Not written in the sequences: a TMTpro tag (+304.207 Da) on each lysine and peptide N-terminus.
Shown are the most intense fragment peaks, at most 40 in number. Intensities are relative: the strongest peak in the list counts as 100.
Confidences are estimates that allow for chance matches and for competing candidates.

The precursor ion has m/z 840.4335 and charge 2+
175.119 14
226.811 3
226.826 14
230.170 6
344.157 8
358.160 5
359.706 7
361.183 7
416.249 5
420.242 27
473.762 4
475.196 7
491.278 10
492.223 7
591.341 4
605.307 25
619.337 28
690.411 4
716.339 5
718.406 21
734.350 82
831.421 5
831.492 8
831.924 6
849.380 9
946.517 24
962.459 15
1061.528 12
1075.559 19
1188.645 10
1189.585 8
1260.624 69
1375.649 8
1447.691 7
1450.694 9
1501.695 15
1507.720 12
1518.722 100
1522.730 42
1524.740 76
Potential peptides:
1) DAQVLDELMGER | 0.99
Mods: only the fixed ones | Molecular formula: C64[13C]7H119N17[15N]2O25S | Precursor error: +0.2 ppm | Matched intensity: 59% | Cleavages seen: 10 of 11 | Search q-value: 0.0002
Peak annotations:
- y1, 175.119
- y3-17, 344.157
- internal LDE, 358.160
- y3, 361.183
- b1, 420.242
- y4-17, 475.196
- b2, 491.278
- y4, 492.223
- a3, 591.341
- y5, 605.307
- b3, 619.337
- a4, 690.411
- y6-18, 716.339
- b4, 718.406
- y6, 734.350
- parent-18(2+), 831.421
- b5, 831.492
- parent-17(2+), 831.924
- y7, 849.380
- b6, 946.517
- y8, 962.459
- y9, 1061.528
- b7, 1075.559
- b8, 1188.645
- y10, 1189.585
- y11, 1260.624

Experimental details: Digestion of the proteins employed trypsin. MS used: Orbitrap Fusion Lumos.